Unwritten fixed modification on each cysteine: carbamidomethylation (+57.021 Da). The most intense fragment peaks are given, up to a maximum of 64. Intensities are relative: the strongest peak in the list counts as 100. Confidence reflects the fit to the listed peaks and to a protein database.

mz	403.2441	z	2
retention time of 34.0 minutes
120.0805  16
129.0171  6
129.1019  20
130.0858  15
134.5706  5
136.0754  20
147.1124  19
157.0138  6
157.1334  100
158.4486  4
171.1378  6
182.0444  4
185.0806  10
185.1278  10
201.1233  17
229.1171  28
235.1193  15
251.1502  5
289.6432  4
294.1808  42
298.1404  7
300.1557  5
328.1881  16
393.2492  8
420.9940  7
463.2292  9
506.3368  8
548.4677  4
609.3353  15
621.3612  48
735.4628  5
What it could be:
1. AIDLVFK, high
Mods: none
Elemental formula: C39H64N8O10
Calculated monoisotopic mass: 804.4745 Da
Backbone bonds with an ion: 5 of 6
Neutral mass: 804.474 Da
Residues the ladder does not order: A1-I2
Matched peaks: Imm-F = 120.0805, y_1-H2O = 129.1019, y_1-NH3 = 130.0858, y_1 = 147.1124, a_2 = 157.1334, b_2 = 185.1278, ID-CO internal = 201.1233, ID internal = 229.1171, y_2 = 294.1808, b_3 = 300.1557, DLV internal = 328.1881, y_3 = 393.2492, y_4 = 506.3368, y_5 = 621.3612

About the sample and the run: Peptides were produced with trypsin as the protease. MS/MS on Q Exactive HF, fragmentation by HCD.